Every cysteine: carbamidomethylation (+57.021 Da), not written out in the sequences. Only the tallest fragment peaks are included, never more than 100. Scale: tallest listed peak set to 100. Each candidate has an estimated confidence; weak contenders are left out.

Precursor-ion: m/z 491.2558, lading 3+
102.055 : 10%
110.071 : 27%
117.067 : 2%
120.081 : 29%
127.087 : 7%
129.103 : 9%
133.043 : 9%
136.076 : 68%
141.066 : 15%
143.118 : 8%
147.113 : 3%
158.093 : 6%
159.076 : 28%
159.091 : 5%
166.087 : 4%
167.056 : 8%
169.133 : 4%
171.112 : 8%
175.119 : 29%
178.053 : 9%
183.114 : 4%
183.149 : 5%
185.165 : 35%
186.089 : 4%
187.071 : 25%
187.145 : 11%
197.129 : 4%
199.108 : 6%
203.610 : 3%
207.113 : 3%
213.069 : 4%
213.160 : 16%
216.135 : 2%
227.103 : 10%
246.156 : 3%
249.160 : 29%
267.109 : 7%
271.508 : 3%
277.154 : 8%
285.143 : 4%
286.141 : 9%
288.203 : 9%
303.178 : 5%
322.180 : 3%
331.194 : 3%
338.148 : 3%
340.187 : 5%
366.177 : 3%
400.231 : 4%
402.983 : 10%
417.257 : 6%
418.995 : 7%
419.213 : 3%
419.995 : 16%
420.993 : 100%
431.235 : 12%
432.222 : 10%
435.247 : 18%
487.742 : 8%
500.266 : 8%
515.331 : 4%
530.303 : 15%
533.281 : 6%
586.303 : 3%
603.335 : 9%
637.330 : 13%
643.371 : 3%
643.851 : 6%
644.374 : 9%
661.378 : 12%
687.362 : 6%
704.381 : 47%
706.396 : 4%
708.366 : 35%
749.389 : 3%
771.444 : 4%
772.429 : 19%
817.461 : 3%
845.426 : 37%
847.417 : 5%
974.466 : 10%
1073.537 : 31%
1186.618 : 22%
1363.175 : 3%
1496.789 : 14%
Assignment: GEVIVEHAEVFSR [very strong]
Modifications: none
Intensity explained: 31%
Cleavages seen: 8 of 12
Order taken from the database: G1-E2, E9-S12
Assigned peaks: 175.119 y1 +R, 637.330 y5, 708.366 y6 +A, 845.426 y7 +H, 974.466 y8 +E, 487.742 y8^2+, 1073.537 y9 +V, 1186.618 y10 +I, 187.071 b2 +GE, 286.141 b3 +V, 158.093 y1-NH3, 159.076 a2, 338.148 int(EHA), 366.177 int(VEH), 102.055 imm E, 110.071 imm H, 120.081 imm F

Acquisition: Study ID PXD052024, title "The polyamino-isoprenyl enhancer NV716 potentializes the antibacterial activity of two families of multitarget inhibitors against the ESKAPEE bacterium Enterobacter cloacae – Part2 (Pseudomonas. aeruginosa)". This one is from Pseudomonas aeruginosa BWHPSA046. Experimental condition: strain: PAO1; material: total cell lysate; extract: streptavidin enrichment of desthiobiotin-clicked proteins. The sample was digested using trypsin. Spectra from Q Exactive Plus. The peak lists were processed by MaxQuant, which moves fragments of known charge to their 1+ m/z.